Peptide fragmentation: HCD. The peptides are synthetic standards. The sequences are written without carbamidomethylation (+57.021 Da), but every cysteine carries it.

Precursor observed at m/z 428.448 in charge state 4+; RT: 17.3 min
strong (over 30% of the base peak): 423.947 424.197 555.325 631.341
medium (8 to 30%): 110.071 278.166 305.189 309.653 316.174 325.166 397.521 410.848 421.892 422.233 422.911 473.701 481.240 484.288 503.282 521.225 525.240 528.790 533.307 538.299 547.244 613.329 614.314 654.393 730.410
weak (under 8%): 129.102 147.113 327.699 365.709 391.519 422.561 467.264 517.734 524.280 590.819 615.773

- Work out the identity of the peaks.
  p-H2O(4+) 423.947, p-NH3(4+) 424.197, y7(2+) 547.244, b9(3+) 397.521, y3 521.225, y11(3+) 525.240, immonium H 110.071, y4(2+) 325.166, b5(2+) 309.653, y8(3+) 410.848, b4 481.240, y8(2+) 615.773

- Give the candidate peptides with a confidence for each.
  HTLEHFCHKWCR, probability 98%

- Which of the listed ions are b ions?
  b4, b5 and b9.

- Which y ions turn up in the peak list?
  y3, y4, y7, y8 and y11.

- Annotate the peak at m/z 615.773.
  m/z 615.773 corresponds to y8(2+), i.e. the last 8 residues (HFCHKWCR), charge 2+.